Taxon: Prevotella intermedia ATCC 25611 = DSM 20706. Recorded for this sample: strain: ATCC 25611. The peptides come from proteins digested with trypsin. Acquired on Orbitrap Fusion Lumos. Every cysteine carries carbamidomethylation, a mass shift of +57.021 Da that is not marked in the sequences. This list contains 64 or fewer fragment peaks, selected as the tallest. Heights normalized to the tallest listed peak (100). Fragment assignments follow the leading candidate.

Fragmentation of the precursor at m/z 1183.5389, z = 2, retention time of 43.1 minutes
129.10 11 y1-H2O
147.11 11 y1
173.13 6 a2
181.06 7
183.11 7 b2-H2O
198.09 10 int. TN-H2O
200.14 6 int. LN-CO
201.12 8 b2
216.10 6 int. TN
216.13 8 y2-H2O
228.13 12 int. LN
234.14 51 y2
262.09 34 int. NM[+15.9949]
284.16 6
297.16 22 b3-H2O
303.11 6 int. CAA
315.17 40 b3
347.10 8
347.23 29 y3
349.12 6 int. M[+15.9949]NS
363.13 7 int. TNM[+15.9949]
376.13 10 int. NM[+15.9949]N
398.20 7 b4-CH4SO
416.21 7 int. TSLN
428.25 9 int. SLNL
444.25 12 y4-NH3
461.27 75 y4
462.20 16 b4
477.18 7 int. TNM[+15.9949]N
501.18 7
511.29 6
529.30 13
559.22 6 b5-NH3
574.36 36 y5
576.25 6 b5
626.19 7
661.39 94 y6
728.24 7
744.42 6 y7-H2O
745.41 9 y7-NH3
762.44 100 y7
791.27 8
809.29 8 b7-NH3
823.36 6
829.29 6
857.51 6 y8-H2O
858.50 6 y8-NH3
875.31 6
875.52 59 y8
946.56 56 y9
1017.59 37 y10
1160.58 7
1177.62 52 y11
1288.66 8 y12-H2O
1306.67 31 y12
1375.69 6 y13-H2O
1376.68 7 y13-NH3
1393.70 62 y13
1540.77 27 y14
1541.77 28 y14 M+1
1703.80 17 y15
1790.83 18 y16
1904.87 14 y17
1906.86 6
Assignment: VTNM[+15.9949]NSM[+31.9898]FSECAALTSLNLSK (90%)
Mods: oxidation on M4 and dioxidation on M7
Formula: C96H160N26O37S3
Matched intensity: 92%
Bond coverage: 19 of 20
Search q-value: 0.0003
Order not shown by the fragments: V1-T2